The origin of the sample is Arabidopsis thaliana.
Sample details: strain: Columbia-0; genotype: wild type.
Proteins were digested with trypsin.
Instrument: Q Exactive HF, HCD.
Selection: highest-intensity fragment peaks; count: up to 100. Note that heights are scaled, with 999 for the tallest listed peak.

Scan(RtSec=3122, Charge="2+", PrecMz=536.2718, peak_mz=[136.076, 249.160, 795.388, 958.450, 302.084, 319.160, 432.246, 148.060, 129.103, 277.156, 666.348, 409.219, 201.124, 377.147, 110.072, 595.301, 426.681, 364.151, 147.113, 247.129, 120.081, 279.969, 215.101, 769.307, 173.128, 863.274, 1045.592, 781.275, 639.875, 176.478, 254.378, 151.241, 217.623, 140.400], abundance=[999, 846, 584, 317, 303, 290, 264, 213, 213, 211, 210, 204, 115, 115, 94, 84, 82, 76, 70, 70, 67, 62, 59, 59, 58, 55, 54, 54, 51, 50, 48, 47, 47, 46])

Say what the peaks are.
y1 +K at 147.11, y3 +GD at 319.16, y4 +I at 432.25, y5 +Y at 595.30, y6 +A at 666.35, y7 +E at 795.39, y8 +Y at 958.45, b2 +IY at 277.16, y1-H2O at 129.10, a2 at 249.16, int(YEA) at 364.15, imm Y at 136.08

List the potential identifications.
IYEAYIGDK, high, 99%